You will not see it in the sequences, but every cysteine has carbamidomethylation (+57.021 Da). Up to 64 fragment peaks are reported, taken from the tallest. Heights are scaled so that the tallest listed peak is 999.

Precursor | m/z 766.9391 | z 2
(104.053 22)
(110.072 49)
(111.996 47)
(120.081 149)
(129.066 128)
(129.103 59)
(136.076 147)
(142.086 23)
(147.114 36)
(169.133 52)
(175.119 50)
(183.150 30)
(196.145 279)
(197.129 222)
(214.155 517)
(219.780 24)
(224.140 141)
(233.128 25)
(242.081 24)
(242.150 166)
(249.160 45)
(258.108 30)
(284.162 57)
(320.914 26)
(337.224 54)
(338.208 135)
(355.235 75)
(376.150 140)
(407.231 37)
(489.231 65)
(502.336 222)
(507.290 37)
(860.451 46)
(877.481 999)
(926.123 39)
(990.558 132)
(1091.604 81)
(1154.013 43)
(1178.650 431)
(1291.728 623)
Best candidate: QILSTIPYDIITR (confident, 99%)
Molecular formula: C70H117N17O21
Precursor mass error: +1.7 ppm
Matched intensity: 72%
Bonds covered: 7 of 12
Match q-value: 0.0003
Protein match: Cytidyltransferase-like protein (TPE_2229, S6A1I6)
Residues the ladder does not order: Q1-I2, P7-D9, I10-T12
Marked peaks: {"imm(Y)": 136.08, "y1": 175.12, "a2": 214.16, "b2-H2O": 224.14, "b2": 242.15, "b3-H2O": 337.22, "b3-NH3": 338.21, "b3": 355.24, "int(PYD)": 376.15, "y4": 502.34, "y7-NH3": 860.45, "y7": 877.48, "y8": 990.56, "y9": 1091.60, "y10": 1178.65, "y11": 1291.73}

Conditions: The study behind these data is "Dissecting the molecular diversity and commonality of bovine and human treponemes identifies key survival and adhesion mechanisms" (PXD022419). The sample: organism: Treponema pedis; material: cell pellet. The digestion used trypsin. For these measurements the instrument was Q Exactive.